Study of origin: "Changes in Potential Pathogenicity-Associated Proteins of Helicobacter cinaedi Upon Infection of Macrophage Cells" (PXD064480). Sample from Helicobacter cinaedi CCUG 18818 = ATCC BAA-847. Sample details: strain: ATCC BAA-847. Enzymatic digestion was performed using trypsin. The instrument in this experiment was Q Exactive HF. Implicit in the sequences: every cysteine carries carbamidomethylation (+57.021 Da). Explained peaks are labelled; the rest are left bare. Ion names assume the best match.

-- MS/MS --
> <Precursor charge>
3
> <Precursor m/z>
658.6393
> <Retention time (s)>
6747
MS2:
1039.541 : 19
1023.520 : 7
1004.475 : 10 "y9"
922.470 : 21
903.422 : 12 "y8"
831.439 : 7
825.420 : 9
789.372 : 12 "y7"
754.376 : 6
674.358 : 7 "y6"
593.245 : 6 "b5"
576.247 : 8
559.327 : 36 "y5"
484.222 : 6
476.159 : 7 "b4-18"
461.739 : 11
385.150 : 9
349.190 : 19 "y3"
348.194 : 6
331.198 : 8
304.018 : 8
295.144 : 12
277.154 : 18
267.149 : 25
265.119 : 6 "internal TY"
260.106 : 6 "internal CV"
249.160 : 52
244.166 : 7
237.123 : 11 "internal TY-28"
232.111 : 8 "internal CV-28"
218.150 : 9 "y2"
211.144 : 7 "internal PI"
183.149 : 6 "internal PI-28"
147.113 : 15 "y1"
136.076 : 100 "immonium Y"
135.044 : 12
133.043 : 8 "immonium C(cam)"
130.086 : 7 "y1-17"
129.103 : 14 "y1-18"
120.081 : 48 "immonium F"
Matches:
#1 EGFCVLTYTNDDPIMAK | near certain, 99%
PTMs: only the fixed ones
Precursor error: +2.5 ppm
Bond coverage: 9 of 16
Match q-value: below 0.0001
Protein: Thiazole synthase (thiG, A0AAI8QGZ0)
Neutral mass: 1972.896 Da